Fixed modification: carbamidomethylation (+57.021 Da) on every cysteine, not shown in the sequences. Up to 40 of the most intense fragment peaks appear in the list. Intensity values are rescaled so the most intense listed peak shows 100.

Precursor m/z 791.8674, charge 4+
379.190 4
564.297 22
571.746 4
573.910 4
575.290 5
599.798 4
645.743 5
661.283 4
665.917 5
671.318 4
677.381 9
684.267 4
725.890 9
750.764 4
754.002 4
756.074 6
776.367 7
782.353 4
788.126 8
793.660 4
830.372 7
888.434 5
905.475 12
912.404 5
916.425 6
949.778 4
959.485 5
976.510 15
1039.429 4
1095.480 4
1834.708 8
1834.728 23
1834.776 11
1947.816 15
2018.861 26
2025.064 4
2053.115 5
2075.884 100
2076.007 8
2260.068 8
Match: TRDSDDDEVHDRDYDLAGLANNLNQFR
Assignment confidence: probable
Close rivals: -
Theoretical neutral mass: 3163.4191 Da
Precursor error: +6.8 ppm
Bond coverage: 9 of 26
Neutral mass: 3163.440 Da
Stretches of unproven order: T1-Y14, N24-R27
Assigned peaks:
564.297 y4
573.910 b14+++
677.381 y5
754.002 b20+++
888.434 y7-NH3
905.475 y7
959.485 y8-NH3
976.510 y8
1834.708 b15
1947.816 b16
2018.861 b17
2075.884 b18

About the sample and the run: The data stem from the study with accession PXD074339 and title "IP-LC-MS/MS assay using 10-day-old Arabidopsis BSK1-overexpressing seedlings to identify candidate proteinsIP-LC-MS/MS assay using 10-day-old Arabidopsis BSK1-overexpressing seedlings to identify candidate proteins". Material from Arabidopsis thaliana was analysed. Conditions of this sample: material: seedlings; time: 10 days; extract: anti-GFP immunoprecipitation. Protein digestion was performed with trypsin. Spectra were acquired by CID fragmentation; the instrument was timsTOF Pro.